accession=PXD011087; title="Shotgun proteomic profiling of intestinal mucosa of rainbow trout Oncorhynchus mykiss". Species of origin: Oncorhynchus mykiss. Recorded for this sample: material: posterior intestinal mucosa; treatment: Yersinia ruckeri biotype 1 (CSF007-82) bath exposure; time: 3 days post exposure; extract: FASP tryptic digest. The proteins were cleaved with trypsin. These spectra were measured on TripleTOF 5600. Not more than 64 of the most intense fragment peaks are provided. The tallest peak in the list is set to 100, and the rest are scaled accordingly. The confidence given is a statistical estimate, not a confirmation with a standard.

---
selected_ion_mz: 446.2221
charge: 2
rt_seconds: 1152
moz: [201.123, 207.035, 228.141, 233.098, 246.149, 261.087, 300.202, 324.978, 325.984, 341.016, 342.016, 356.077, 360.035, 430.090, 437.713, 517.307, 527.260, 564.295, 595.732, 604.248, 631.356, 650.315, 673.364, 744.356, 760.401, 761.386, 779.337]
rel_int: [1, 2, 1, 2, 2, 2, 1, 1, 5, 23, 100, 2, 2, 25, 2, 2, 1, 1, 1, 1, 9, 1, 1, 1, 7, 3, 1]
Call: MENTQLR
Chance of being right: 0.90
Not ruled out: -
Backbone bonds with an ion: 4 of 6
Precursor neutral mass: 890.430 Da
Residues the ladder does not order: T4-Q5, L6-R7
What each peak is: y4 at 517.31, y5 at 631.36, y6 at 760.40, b2 at 261.09, b5 at 604.25, a2 at 233.10, precursor-NH3²⁺ at 437.71